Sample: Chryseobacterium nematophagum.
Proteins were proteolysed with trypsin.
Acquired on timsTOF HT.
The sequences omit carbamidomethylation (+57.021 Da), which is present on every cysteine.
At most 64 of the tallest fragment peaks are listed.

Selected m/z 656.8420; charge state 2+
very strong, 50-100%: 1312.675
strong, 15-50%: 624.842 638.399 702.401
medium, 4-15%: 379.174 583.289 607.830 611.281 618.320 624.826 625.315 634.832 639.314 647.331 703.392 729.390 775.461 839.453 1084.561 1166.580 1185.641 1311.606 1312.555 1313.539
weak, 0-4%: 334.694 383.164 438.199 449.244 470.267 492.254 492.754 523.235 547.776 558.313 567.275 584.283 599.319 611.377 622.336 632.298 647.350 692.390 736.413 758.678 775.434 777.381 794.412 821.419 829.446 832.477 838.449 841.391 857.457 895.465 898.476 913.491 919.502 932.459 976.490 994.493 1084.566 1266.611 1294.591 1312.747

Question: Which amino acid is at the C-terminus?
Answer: The residue is arginine (R).

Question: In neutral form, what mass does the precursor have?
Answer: Mass (neutral) 1311.669 Da, computed as (m/z − 1.00728) × 2.

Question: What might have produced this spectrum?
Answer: DLTSGHPIIM(ox)GR, 99%

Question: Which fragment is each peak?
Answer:
ion	m/z
y3	379.174
y4	492.254
y6	702.401
y7	839.453
y10	1084.561
y11²⁺	599.319
b6	611.281
b8	821.419
y6-CH4SO	638.399
y7-CH4SO	775.461
y8-CH4SO	832.477
prec-CH4SO²⁺	624.842
prec	1312.675

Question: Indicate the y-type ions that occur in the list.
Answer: y3, y4, y6, y7, y10 and y11.

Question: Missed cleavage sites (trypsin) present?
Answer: The peptide contains none.

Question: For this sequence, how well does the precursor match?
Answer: The mass error is +6.8 ppm, as the calculated m/z is 656.8375.

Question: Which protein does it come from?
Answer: Dihydrofolate reductase (D1631_05045, A0A3M7TCQ6), residues 33 to 44 (other genes whose proteins hold it: 1).